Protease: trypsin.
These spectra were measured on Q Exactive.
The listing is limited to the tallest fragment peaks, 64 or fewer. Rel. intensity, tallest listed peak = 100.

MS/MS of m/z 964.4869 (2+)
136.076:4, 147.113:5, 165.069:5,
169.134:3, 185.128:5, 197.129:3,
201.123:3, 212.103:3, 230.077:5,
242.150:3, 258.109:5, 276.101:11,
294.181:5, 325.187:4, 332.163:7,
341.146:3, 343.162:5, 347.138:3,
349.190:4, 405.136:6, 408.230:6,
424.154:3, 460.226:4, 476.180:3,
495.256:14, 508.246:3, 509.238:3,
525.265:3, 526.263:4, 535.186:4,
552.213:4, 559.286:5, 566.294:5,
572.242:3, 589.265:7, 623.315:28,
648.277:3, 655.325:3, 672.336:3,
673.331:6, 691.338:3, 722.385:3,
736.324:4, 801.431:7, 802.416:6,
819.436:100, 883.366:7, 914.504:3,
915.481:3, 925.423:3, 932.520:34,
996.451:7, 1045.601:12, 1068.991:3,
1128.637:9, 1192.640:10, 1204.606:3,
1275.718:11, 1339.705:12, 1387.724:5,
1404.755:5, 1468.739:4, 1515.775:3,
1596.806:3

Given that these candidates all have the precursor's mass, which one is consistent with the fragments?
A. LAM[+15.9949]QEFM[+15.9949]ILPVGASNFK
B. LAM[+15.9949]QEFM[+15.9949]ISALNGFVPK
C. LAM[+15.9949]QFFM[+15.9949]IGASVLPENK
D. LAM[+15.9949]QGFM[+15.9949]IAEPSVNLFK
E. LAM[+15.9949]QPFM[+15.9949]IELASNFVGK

Answer: A
The number of matched b and y ions is 20 for A, 14 for B, 7 for C, 7 for D and 7 for E.

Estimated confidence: very high, 99%
Peak labels: 147.11 (y1); 294.18 (y2); 495.26 (y4); 566.29 (y5); 623.32 (y6); 722.39 (y7); 819.44 (y8); 932.52 (y9); 1045.60 (y10); 1192.64 (y11); 1339.71 (y12); 1468.74 (y13); 1596.81 (y14); 185.13 (b2); 332.16 (b3); 460.23 (b4); 589.27 (b5); 736.32 (b6); 883.37 (b7); 996.45 (b8); 801.43 (y8-H2O); 802.42 (y8-NH3); 914.50 (y9-H2O); 1128.64 (y11-CH4SO); 1404.76 (y13-CH4SO); 525.27 (b5-CH4SO); 572.24 (b5-NH3); 672.34 (b6-CH4SO); 169.13 (int. PV-CO); 197.13 (int. PV); 258.11 (int. QE); 276.10 (int. M[+15.9949]Q); 325.19 (int. PVGA); 347.14 (int. AM[+15.9949]Q); 424.15 (int. EFM[+15.9949]); 476.18 (int. AM[+15.9949]QE); 526.26 (int. PVGASN); 552.21 (int. M[+15.9949]QEF)